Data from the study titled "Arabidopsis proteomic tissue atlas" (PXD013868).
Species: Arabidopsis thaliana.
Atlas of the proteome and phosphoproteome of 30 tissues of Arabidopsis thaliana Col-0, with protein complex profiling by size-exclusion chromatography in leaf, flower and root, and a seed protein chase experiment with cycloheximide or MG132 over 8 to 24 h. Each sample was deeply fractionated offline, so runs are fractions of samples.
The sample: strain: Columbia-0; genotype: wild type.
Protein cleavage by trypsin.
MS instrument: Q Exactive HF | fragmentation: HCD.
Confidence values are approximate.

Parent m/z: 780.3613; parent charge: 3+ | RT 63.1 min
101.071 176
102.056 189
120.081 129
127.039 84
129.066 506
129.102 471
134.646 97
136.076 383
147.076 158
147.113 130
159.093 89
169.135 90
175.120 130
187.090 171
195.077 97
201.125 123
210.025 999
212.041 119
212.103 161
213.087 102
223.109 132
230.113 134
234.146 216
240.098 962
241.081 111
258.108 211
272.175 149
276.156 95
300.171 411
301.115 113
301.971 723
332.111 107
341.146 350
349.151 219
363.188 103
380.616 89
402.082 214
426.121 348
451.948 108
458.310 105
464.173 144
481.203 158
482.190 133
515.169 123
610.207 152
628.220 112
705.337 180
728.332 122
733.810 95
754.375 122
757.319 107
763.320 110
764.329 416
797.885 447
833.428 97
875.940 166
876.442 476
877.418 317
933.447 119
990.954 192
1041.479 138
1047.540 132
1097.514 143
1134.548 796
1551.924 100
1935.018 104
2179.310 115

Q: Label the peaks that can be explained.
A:
101.071  immonium Q
102.056  a1
129.102  y1-H2O
147.113  y1
230.113  a2
234.146  y2
240.098  b2-H2O
241.081  b2-NH3
258.108  b2
332.111  internal TDD
341.146  b3-H2O
363.188  y3
628.220  b6-H2O
705.337  y6
754.375  y13++
797.885  y14++
833.428  y7
875.940  y16++
933.447  y17++
990.954  y18++
1041.479  y19++

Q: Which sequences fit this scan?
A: EQTDDGVSVEDTVMKENVESK
Estimated probability: 90%
Not ruled out: none found

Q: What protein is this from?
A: DEK domain-containing chromatin-associated protein 3 (DEK3, Q9SUA1), residues 113 to 133; the same sequence is also encoded elsewhere (other genes: 4).

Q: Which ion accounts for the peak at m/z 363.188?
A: Ion: y3. m/z: 363.188. Corresponds to the last 3 residues (ESK), charge 1+.

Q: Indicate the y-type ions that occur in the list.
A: y1, y2, y3, y6, y7, y13, y14, y16, y17, y18 and y19.